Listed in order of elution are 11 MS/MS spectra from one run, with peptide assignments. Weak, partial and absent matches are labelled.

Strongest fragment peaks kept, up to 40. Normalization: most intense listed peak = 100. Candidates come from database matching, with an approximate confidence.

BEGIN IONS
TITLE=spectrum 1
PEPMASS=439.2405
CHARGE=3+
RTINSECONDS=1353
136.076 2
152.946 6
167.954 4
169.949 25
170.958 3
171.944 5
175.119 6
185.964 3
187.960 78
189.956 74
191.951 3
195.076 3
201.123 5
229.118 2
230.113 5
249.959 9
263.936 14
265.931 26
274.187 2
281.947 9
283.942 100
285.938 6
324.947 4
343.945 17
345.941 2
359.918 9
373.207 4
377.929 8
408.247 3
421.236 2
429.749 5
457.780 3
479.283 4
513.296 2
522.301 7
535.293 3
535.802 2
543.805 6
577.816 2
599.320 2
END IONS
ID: TQEVLGEK[Carbamyl]GRR (35%)
Ion assignments: 543.805 is y(9)++, 175.119 is y(1)+, 429.749 is y(7)++, 230.113 is b(2)+, 373.207 is y(6)++, 479.283 is y(8)++, 535.293 is y(9)-NH3++, 599.320 is y(10)-NH3++, 421.236 is y(7)-NH3++

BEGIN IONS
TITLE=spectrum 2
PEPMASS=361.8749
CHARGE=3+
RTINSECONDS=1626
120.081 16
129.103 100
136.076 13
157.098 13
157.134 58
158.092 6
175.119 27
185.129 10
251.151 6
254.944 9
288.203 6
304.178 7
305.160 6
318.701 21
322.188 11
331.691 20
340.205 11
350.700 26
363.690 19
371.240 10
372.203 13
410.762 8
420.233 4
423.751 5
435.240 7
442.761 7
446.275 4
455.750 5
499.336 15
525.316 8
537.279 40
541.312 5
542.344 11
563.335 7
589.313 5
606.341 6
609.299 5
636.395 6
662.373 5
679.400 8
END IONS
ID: GVALHK[Carbamyl]M[Oxidation]IR (85%)
Ion assignments: 129.103 is a(2)+, 175.119 is y(1)+, 363.690 is y(5)-NH3++, 372.203 is y(5)++, 157.098 is b(2)+, 340.205 is y(5)-CH4SO++, 322.188 is internal ALH, 542.344 is y(4)-CH4SO+, 371.240 is y(3)-CH4SO+, 679.400 is y(5)-CH4SO+, 435.240 is y(3)+, 288.203 is y(2)+, 158.092 is y(1)-NH3+, 606.341 is y(4)+, 589.313 is y(4)-NH3+, 455.750 is y(7)-NH3++, 420.233 is y(6)-NH3++

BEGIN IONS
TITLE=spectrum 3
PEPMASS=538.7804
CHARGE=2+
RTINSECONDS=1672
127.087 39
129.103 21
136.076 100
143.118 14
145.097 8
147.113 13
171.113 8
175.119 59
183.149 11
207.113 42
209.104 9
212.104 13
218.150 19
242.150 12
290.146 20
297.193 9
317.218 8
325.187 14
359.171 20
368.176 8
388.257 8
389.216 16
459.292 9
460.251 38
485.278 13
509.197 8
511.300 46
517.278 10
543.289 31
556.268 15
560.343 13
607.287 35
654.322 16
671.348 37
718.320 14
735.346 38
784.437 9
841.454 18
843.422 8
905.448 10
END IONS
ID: K[Carbamyl]GIQM[Oxidation]AVDR (85%)
Ion assignments: 175.119 is y(1)+, 460.251 is y(4)+, 735.346 is y(6)+, 671.348 is y(6)-CH4SO+, 607.287 is y(5)+, 543.289 is y(5)-CH4SO+, 359.171 is y(6)-H2O++, 290.146 is y(2)+, 841.454 is y(8)-CH4SO+, 389.216 is y(3)+, 718.320 is y(6)-NH3+, 325.187 is b(3)-NH3+, 212.104 is b(2)-NH3+, 905.448 is y(8)+, 784.437 is y(7)-CH4SO+, 368.176 is y(6)++

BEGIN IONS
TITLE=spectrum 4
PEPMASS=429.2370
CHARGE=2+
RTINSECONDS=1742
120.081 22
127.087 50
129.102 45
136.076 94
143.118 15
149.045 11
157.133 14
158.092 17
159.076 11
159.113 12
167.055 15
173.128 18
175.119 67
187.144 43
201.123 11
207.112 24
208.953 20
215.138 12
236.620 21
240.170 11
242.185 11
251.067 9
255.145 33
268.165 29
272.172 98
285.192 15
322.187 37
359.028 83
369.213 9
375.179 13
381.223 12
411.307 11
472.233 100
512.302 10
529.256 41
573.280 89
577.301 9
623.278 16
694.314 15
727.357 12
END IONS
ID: LK[+43.0058]TPCPR (35%)
Ion assignments: 472.233 is y(4)+, 272.172 is y(2)+, 573.280 is y(5)+, 175.119 is y(1)+, 255.145 is y(2)-NH3+, 268.165 is b(2)-NH3+, 236.620 is y(4)++, 158.092 is y(1)-NH3+, 285.192 is b(2)+, 375.179 is y(3)+, 727.357 is y(6)-NH3+, 369.213 is b(3)-NH3+

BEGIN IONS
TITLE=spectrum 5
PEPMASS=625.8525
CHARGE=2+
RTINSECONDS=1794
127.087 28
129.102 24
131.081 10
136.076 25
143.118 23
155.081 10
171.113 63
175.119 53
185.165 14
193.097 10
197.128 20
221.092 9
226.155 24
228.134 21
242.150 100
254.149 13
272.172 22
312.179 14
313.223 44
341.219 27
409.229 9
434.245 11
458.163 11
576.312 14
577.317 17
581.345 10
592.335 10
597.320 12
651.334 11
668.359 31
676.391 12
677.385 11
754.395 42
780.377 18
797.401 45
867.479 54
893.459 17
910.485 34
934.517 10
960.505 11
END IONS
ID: LGAVIEANK[Carbamyl]HR (90%)
Ion assignments: 242.150 is b(3)+, 171.113 is b(2)+, 175.119 is y(1)+, 797.401 is y(6)+, 313.223 is a(4)+, 910.485 is y(7)+, 668.359 is y(5)+, 341.219 is b(4)+, 143.118 is a(2)+, 228.134 is internal GAV, 780.377 is y(6)-NH3+, 893.459 is y(7)-NH3+, 312.179 is y(2)+, 597.320 is y(4)+, 651.334 is y(5)-NH3+

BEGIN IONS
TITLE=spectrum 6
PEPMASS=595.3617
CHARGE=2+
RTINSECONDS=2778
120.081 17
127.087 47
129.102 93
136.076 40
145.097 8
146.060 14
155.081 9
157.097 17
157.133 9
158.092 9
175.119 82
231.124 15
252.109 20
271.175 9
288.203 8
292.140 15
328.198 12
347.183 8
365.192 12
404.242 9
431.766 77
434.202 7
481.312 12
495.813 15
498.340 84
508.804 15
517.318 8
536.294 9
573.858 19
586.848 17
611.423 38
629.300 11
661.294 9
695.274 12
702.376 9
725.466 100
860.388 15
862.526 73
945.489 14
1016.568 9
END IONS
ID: GVK[Carbamyl]HNIPLLR (90%)
Ion assignments: 725.466 is y(6)+, 129.102 is a(2)+, 498.340 is y(4)+, 175.119 is y(1)+, 431.766 is y(7)++, 862.526 is y(7)+, 611.423 is y(5)+, 252.109 is internal HN, 586.848 is p-NH3++, 157.097 is b(2)+, 508.804 is y(8)-NH3++, 328.198 is b(3)+, 365.192 is internal HNI, 481.312 is y(4)-NH3+, 158.092 is y(1)-NH3+, 271.175 is y(2)-NH3+, 536.294 is internal K[Carbamyl]HNI, 517.318 is y(8)++, 288.203 is y(2)+

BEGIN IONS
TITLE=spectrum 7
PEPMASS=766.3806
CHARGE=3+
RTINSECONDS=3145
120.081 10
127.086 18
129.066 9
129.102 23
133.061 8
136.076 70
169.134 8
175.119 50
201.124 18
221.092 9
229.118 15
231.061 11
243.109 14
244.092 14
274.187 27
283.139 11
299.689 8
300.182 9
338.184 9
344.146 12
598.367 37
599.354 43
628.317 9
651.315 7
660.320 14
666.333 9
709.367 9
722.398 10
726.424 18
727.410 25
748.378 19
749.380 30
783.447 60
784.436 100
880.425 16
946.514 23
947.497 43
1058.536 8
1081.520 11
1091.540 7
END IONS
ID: GASAK[Carbamyl]HAVDLDDQYGGAPVQVR (35%)
Ion assignments: 136.076 is immonium Y, 783.447 is y(8)+, 175.119 is y(1)+, 598.367 is y(5)+, 274.187 is y(2)+, 946.514 is y(9)+, 748.378 is b(8)-NH3+, 726.424 is y(7)+, 201.124 is internal DL-CO, 880.425 is b(9)+, 229.118 is internal DL, 244.092 is internal DQ, 344.146 is internal DLD, 283.139 is internal GGAP, 231.061 is internal DD, 666.333 is b(7)+, 221.092 is internal YG, 709.367 is y(13)++, 129.066 is b(2)+, 299.689 is y(5)++

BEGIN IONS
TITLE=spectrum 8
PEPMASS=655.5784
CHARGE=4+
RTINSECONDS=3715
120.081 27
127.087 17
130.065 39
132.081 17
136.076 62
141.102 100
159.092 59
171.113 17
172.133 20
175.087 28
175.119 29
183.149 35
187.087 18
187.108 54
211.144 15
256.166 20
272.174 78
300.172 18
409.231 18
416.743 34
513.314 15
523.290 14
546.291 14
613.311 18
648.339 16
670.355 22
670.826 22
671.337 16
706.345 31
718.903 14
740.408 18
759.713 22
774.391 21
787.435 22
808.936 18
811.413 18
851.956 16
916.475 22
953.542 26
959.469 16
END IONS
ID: unassigned

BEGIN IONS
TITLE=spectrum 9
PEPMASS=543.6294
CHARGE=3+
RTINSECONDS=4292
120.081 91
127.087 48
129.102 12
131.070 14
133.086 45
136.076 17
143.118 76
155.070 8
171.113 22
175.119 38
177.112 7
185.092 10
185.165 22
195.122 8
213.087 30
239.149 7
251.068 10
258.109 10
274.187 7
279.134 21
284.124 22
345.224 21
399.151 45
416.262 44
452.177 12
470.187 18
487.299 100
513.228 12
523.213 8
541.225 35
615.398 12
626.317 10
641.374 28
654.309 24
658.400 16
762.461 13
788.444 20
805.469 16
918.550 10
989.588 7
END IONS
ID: AVPDADAALFK[Carbamyl]AAAVR (90%)
Ion assignments: 487.299 is y(5)+, 120.081 is immonium F, 143.118 is a(2)+, 399.151 is internal PDAD, 416.262 is y(4)+, 175.119 is y(1)+, 541.225 is internal PDADAA, 213.087 is internal PD, 641.374 is y(6)-NH3+, 171.113 is b(2)+, 284.124 is internal PDA, 345.224 is y(3)+, 788.444 is y(7)-NH3+, 470.187 is internal PDADA, 805.469 is y(7)+, 658.400 is y(6)+, 185.092 is internal PD-CO, 918.550 is y(8)+, 258.109 is internal ADA, 989.588 is y(9)+, 274.187 is y(2)+

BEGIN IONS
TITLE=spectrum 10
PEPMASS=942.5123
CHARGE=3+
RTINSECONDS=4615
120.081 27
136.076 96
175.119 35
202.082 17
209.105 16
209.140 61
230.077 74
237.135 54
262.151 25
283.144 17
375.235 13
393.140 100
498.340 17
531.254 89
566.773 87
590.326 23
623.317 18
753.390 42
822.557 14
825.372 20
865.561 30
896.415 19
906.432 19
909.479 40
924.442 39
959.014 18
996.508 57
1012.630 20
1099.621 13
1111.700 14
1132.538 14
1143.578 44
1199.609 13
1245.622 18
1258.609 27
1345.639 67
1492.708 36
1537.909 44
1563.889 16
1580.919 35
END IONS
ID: HVDASDVTVHAIPEGSVVFPK[Carbamyl]VPLIR (35%)
Ion assignments: 531.254 is b(10)++, 566.773 is b(11)++, 209.140 is a(2)+, 237.135 is b(2)+, 924.442 is b(9)+, 1580.919 is y(14)+, 175.119 is y(1)+, 865.561 is y(7)+, 120.081 is immonium F, 825.372 is b(8)+, 1012.630 is y(8)+, 906.432 is b(9)-H2O+, 1245.622 is b(12)+, 623.317 is b(12)++, 498.340 is y(4)+, 1563.889 is y(14)-NH3+, 209.105 is internal HA, 1132.538 is b(11)+, 1111.700 is y(9)+

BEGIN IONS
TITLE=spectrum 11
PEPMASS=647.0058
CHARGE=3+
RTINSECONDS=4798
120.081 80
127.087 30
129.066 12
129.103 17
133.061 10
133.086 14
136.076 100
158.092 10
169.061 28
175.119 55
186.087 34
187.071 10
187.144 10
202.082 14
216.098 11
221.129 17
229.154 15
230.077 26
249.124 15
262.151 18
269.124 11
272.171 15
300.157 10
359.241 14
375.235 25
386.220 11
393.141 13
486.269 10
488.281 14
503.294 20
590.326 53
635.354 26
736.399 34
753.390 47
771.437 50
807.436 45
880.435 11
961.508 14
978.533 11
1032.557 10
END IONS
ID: GQTATLGNFAK[Carbamyl]ATFEAIR (40%)
Ion assignments: 120.081 is immonium F, 175.119 is y(1)+, 807.436 is y(7)+, 736.399 is y(6)+, 186.087 is b(2)+, 169.061 is b(2)-NH3+, 635.354 is y(5)+, 961.508 is y(8)-NH3+, 488.281 is y(4)+, 359.241 is y(3)+, 978.533 is y(8)+, 269.124 is b(3)-H2O+, 1032.557 is y(9)-NH3+, 158.092 is a(2)+

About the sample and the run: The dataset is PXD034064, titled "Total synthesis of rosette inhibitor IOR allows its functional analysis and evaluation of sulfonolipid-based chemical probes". Photoaffinity probe (7.5 µM) labelling with UV crosslinking, then click chemistry to biotin-TAMRA. Streptavidin enrichment with on-bead trypsin/Lys-C digestion, or in-gel digestion. Nano-LC on a 50 cm C18 column, DDA on Q Exactive Plus/HF. The sample was digested using trypsin.